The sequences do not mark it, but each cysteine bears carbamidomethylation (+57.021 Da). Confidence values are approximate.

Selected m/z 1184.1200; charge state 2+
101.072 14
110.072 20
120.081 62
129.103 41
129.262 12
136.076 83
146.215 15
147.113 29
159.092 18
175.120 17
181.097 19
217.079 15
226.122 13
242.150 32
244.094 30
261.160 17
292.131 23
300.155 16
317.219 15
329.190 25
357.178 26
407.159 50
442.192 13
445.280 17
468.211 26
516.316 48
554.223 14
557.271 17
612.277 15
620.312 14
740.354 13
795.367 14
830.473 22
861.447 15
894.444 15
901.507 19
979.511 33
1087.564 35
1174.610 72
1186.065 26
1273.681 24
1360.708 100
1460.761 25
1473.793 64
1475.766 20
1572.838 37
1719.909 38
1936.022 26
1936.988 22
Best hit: YQDAGLFVISVSGEASQVAQGIK
Reliability: high
Modifications: none | Theoretical neutral mass: 2366.2118 Da | Precursor mass error: +5.8 ppm | Share of listed intensity explained: 67% | Backbone bonds with an ion: 15 of 22 | Protein: Cytochrome b-c1 complex subunit 2, mitochondrial (QCR2, P83782) | Precursor neutral mass: 2366.225 Da
Assigned peaks: 101.07: immonium Q; 120.08: immonium F; 129.10: y1-H2O; 136.08: immonium Y; 147.11: y1; 242.15: int(AGL); 244.09: int(QD); 261.16: int(LF); 292.13: b2; 317.22: y3; 357.18: int(DAGL); 407.16: b3; 445.28: y4; 516.32: y5; 795.37: b7; 830.47: y8; 894.44: b8; 901.51: y9; 1087.56: y11; 1174.61: y12; 1273.68: y13; 1360.71: y14; 1473.79: y15; 1572.84: y16; 1719.91: y17

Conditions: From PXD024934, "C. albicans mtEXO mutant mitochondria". Taxonomy: Candida albicans. Proteolysis was carried out with trypsin. The peptide ions were fragmented by HCD; the mass spectrometer was LTQ Orbitrap Elite.